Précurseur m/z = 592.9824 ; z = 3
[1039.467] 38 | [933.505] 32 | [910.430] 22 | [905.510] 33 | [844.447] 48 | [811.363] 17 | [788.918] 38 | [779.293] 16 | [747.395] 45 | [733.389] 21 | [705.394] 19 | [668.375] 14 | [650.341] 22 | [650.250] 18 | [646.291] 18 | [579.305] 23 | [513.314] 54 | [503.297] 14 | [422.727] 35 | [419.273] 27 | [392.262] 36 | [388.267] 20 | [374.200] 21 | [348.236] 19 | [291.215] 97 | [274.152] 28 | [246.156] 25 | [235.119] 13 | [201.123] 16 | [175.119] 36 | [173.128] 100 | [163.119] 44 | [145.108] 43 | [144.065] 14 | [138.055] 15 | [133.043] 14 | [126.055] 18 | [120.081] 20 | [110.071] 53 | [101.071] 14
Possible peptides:
1. TVGVWRPHPPAC[+57.0215]QK[+144.1021] (0.90)
Molecular formula: C77[13C]3H125N24[15N]O19S
Theoretical neutral mass: 1775.9375 Da
Protein match: Zona pellucida sperm-binding protein 3 receptor (Zp3r, Q60736)
Position in protein: 207-220
Organism: Mus musculus
Order not shown by the fragments: T1-V2, G3-H8
Fragment ions: 101.071 [Q immonium], 110.071 [H immonium], 133.043 [C(cam) immonium], 145.108 [intact tag], 173.128 [a2], 201.123 [b2], 235.119 [PH internal], 291.215 [y1], 374.200 [y5^2+], 419.273 [y2], 422.727 [y6^2+], 579.305 [y3], 650.341 [y4], 747.395 [y5], 788.918 [y12^2+], 844.447 [y6], 905.510 [a8], 933.505 [b8]

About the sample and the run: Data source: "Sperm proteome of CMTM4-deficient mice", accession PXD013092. Species sampled: Mus musculus. Sample conditions: material: sperm; itraq mix: Cmtm4 knockout and wild type. Protease used: trypsin. Instrument = Q Exactive.